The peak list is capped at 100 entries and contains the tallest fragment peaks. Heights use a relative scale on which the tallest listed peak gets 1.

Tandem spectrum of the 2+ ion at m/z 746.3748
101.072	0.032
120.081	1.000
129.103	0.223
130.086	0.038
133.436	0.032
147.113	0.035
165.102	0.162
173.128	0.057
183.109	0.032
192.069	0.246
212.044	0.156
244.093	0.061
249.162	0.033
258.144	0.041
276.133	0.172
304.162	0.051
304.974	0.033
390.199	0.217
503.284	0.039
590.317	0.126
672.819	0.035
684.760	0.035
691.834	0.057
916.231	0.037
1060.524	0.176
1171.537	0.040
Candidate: GVFQDQNLSINEK [near certain, 99%]
Modifications: none
Formula: C64H102N18O23
Theoretical neutral mass: 1490.7365 Da
Explained intensity: 70%
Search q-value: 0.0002
Observed mass: 1490.735 Da
Order not shown by the fragments: G1-F3, D5-L8, N11-E12
What each peak is:
imm(Q)	101.072
imm(F)	120.081
a(2)	129.103
y(1)-NH3	130.086
y(1)	147.113
int(QD)	244.093
y(2)-H2O	258.144
int(FQ)	276.133
b(3)	304.162
y(3)	390.199
y(4)	503.284
y(5)	590.317
y(9)	1060.524

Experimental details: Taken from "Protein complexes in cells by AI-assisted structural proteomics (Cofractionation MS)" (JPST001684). Origin (species): Bacillus subtilis subsp. subtilis str. 168. Conditions of this sample: strain: 168. The proteins had been digested by trypsin. Note that the instrument was Q Exactive.